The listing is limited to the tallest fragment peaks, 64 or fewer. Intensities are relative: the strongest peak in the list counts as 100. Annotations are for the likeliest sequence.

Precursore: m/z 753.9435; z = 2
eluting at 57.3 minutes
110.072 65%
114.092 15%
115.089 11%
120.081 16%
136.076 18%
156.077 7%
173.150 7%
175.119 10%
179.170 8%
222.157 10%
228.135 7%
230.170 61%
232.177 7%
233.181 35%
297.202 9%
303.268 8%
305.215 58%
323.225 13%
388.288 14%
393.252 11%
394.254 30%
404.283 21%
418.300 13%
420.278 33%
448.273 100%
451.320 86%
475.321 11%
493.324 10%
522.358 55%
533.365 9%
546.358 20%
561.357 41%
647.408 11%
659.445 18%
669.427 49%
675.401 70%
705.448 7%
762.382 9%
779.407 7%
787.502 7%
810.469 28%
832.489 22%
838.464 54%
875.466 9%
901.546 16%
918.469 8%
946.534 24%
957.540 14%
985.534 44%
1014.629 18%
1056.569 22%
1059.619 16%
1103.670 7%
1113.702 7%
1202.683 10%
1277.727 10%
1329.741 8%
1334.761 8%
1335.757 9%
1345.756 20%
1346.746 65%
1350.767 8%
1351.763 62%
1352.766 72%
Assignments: 451.32 -> y1 +K(tmtpro), 522.36 -> y2 +A, 669.43 -> y3 +F, 832.49 -> y4 +Y, 946.53 -> y5 +N, 1059.62 -> y6 +L, 448.27 -> b1 +(tmtpro)-E(me), 561.36 -> b2 +L, 675.40 -> b3 +N, 838.46 -> b4 +Y, 985.53 -> b5 +F, 1056.57 -> b6 +A, 420.28 -> a1, 533.37 -> a2, 647.41 -> a3, 810.47 -> a4, 957.54 -> a5, 228.14 -> internal-LN, 120.08 -> immonium F, 136.08 -> immonium Y, 305.22 -> intact tag
Best hit: (tmtpro)-E(me)LNYFAK(tmtpro) (high, 90%)
Modified residues: a TMTpro tag on the N-terminus, methylation on E1 and a TMTpro tag on K7 | Chemical formula: C59[13C]14H113N11[15N]4O18 | Mass error: -1.0 ppm | Share of listed intensity explained: 50% | Bonds covered: 6 of 6 | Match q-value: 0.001 | Organism: Homo sapiens | Measured neutral mass: 1505.872 Da

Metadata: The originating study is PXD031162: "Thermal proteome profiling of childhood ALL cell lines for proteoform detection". The sample was prepared from Homo sapiens. The protease used was trypsin. The instrument was Q Exactive HF, and the fragmentation method was HCD.